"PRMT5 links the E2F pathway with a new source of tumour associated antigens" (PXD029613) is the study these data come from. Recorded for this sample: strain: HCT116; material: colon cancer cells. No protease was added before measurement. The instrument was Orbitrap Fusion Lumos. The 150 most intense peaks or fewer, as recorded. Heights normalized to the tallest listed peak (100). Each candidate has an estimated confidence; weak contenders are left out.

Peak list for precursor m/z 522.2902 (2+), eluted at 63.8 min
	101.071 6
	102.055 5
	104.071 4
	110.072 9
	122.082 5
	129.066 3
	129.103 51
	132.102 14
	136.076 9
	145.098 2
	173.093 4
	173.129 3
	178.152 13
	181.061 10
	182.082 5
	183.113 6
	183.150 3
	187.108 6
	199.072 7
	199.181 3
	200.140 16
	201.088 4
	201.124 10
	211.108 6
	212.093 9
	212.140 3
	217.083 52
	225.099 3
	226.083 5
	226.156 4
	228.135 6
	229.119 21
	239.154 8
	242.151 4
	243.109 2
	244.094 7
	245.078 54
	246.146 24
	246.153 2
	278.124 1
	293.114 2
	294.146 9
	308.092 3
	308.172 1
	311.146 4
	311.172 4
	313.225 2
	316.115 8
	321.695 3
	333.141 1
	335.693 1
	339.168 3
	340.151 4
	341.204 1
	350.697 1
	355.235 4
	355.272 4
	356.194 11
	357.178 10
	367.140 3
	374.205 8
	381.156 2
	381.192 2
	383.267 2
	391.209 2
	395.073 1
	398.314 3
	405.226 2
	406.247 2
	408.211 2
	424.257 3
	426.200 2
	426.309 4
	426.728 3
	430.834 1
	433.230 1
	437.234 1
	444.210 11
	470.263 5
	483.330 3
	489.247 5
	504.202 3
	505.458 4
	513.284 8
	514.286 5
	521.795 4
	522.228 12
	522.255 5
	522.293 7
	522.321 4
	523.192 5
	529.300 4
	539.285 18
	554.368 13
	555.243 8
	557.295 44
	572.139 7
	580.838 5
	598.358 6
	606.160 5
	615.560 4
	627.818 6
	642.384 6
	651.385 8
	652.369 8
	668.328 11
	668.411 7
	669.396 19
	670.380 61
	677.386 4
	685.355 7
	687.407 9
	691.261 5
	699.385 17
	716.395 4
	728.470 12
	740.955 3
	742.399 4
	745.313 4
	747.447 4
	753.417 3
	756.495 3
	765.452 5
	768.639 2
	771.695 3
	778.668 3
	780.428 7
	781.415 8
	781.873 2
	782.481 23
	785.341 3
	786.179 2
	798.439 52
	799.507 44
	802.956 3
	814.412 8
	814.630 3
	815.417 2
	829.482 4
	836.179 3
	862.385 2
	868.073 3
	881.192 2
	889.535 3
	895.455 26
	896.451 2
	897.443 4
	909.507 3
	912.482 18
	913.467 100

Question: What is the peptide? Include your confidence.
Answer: DEAKLIQNL, 0.99

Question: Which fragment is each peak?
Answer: immonium Q 101.071 | immonium E 102.055 | y1+ 132.102 | internal-EA-CO 173.093 | internal-AK 200.140 | internal-EA 201.088 | a2+ 217.083 | y2-H2O+ 228.135 | y2-NH3+ 229.119 | internal-IQ 242.151 | internal-QN 243.109 | b2+ 245.078 | y2+ 246.146 | internal-AKL 313.225 | b3+ 316.115 | b6++ 335.693 | internal-LIQ 355.235 | internal-KLI 355.272 | y3-H2O+ 356.194 | y3-NH3+ 357.178 | y3+ 374.205 | b7-NH3++ 391.209 | b4-H2O+ 426.200 | internal-AKLI 426.309 | b4+ 444.210 | y4-NH3+ 470.263 | internal-KLIQ 483.330 | parent-H2O++ 513.284 | parent++ 522.293 | a5+ 529.300 | b5-H2O+ 539.285 | b5+ 557.295 | a6+ 642.384 | b6-H2O+ 652.369 | b6+ 670.380 | y6+ 728.470 | b7-H2O+ 780.428 | b7-NH3+ 781.415 | y7-NH3+ 782.481 | b7+ 798.439 | y7+ 799.507 | b8-NH3+ 895.455 | b8-NH3+ iso1 896.451 | b8+ 912.482

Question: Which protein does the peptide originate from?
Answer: Unconventional myosin-Vc (MYO5C, Q9NQX4), residues 1370 to 1378.

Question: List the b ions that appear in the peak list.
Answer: b2, b3, b4, b5, b6, b7 and b8.

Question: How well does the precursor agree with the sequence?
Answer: The deviation from the calculated m/z of 522.2902 is 0.0 ppm.